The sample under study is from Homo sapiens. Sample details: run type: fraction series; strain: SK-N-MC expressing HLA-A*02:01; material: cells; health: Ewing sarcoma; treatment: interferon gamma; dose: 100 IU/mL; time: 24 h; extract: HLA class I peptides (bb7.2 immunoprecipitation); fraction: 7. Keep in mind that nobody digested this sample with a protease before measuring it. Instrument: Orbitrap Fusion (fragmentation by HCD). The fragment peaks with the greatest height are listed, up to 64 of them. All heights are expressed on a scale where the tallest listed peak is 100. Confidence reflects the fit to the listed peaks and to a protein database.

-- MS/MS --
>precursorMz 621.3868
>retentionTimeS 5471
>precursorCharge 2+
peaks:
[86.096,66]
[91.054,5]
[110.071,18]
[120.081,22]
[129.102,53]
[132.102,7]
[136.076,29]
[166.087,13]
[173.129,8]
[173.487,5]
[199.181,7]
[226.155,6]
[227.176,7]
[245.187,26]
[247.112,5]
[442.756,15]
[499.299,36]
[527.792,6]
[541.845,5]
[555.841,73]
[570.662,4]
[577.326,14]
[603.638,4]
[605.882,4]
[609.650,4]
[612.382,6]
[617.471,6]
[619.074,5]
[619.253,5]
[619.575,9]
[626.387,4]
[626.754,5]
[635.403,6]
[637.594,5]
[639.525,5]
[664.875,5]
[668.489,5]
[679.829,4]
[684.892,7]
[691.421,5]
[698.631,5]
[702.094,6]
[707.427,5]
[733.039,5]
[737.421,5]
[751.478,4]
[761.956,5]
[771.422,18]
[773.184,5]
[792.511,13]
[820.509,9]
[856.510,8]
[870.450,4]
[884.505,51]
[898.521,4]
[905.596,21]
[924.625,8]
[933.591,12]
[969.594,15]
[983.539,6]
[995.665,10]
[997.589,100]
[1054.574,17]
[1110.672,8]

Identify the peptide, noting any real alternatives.
VM[Oxidation]APRTVLLLL (99%)

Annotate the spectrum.
imm. L/I = 86.10, y1+ = 132.10, y2-H2O+ = 227.18, y2+ = 245.19, b2+ = 247.11, b8++ = 442.76, b9++ = 499.30, b10++ = 555.84, precursor-H2O++ = 612.38, b7-CH4SO+ = 707.43, b7+ = 771.42, b8-CH4SO+ = 820.51, a8+ = 856.51, b8+ = 884.51, y8+ = 924.63, b9-CH4SO+ = 933.59, a9+ = 969.59, y9+ = 995.67, b9+ = 997.59, b10+ = 1110.67